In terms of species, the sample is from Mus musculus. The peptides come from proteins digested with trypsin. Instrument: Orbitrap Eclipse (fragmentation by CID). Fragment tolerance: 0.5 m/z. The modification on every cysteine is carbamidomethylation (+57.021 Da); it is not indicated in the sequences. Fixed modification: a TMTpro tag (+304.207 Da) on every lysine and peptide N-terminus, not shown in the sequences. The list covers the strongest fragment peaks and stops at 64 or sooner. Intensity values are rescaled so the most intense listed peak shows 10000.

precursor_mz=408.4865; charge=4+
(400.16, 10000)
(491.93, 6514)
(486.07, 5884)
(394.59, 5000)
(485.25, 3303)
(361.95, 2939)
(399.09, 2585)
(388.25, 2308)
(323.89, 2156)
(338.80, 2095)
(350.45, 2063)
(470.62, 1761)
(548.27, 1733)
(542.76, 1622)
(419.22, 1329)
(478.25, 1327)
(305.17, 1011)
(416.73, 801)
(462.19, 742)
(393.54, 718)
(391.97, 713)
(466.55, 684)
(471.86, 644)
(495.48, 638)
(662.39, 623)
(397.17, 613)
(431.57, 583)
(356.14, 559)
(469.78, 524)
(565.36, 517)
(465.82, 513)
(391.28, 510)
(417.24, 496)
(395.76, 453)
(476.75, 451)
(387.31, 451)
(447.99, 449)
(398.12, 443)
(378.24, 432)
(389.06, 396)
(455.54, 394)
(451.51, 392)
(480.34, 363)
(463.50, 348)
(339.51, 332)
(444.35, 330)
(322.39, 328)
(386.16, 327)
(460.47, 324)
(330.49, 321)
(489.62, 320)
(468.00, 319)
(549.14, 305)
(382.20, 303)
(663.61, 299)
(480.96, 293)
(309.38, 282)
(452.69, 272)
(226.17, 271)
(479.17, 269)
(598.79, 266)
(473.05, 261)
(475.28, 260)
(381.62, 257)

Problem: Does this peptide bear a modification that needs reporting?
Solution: No modification to report.

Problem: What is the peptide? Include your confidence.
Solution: NENHRPQK
Match probability: 95%
Alternatives: none in contention

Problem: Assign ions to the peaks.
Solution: {"400.16": "b4^2", "394.59": "b7^3", "485.25": "y5^2", "361.95": "y6^3", "323.89": "y5^3", "338.80": "y3^2", "548.27": "b2", "542.76": "y6^2", "419.22": "b1", "478.25": "b5^2", "416.73": "y4^2", "662.39": "b3", "549.14": "b2 M+1"}

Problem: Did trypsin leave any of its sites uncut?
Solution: None were missed.

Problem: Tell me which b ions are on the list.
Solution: b1, b2, b3, b4, b5 and b7.